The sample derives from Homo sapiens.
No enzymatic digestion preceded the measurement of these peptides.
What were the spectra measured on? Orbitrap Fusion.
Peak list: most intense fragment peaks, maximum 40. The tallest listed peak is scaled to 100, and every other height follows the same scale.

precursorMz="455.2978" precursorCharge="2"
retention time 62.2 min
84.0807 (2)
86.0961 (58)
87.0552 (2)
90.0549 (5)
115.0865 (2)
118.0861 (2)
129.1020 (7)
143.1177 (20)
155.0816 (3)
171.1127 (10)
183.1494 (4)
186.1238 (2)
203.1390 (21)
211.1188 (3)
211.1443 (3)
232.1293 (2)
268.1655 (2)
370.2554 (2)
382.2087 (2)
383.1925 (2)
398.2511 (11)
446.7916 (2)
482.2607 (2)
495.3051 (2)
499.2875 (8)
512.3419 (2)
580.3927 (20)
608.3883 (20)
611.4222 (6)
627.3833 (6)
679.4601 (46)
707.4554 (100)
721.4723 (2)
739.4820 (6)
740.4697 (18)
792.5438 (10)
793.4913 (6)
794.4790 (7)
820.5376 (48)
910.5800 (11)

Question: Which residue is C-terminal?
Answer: Alanine [A].

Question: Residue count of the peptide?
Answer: Its length is 9 residues.

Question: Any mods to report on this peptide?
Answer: No, there is none to report.

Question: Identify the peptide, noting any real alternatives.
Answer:
  GLARPLVLA	99%

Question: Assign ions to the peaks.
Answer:
707.4554 b7+
86.0961 immonium L/I
820.5376 b8+
679.4601 a7+
203.1390 y2+
143.1177 a2+
608.3883 b6+
580.3927 a6+
398.2511 b4+
171.1127 b2+
792.5438 a8+
739.4820 y7+
90.0549 y1+
183.1494 internal-PL-CO
211.1443 internal-PL
495.3051 b5+
512.3419 y5+
370.2554 a4+
Further peaks fit a co-eluting peptide: GLLKPGLNV/2 at m/z 455.79, with y1+ 118.0861, y2+ 232.1293, y5+ 499.2875, y6+ 627.3833, y7+ 740.4697, b8+ 793.4913